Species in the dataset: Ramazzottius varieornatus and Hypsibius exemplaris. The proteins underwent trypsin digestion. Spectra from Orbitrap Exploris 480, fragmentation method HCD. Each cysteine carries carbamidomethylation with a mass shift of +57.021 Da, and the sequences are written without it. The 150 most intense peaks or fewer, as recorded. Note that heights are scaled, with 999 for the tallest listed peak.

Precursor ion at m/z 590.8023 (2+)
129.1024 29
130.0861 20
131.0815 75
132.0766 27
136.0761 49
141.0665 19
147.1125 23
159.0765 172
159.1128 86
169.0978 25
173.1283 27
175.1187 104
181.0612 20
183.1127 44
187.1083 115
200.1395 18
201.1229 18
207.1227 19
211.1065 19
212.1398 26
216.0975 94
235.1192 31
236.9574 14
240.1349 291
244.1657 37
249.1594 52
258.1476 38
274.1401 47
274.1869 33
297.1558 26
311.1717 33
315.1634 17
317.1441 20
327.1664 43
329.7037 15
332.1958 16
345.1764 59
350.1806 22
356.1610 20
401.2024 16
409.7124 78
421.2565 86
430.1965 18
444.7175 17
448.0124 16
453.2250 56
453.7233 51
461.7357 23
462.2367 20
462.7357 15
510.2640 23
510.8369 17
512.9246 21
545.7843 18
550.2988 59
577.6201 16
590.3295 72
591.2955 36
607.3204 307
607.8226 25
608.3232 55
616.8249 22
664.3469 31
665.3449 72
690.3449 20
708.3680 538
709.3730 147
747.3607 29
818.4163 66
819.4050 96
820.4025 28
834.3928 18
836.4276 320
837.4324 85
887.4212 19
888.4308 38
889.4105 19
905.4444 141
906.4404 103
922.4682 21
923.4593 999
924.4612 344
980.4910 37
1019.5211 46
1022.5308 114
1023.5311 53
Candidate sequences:
1. ASVSQTGEFVR (0.99)
Species: Ramazzottius varieornatus
Observed mass: 1179.590 Da
Peak labels: 923.4593: y8+; 708.3680: y6+; 924.4612: y8+ isotope; 836.4276: y7+; 607.3204: y5+; 240.1349: b3-H2O+; 159.0765: b2+; 709.3730: y6+ isotope; 905.4444: y8-H2O+; 187.1083: SV internal; 1022.5308: y9+; 175.1187: y1+; 906.4404: y8-H2O+ isotope; 819.4050: y7-NH3+; 216.0975: SQ internal; 159.1128: SV-CO internal; 421.2565: y3+; 837.4324: y7+ isotope; 409.7124: y7-H2O++; 131.0815: a2+; 818.4163: y7-H2O+; 550.2988: y4+; 345.1764: b4+; 453.2250: y8-H2O++; 608.3232: y5+ isotope; 1023.5311: y9+ isotope; 453.7233: y8-H2O++ isotope; 274.1401: SVS internal; 327.1664: b4-H2O+; 258.1476: b3+; 274.1869: y2+; 820.4025: y7-NH3+ isotope; 169.0978: SV-H2O internal; 317.1441: SQT internal; 141.0665: b2-H2O+; 889.4105: b9-H2O+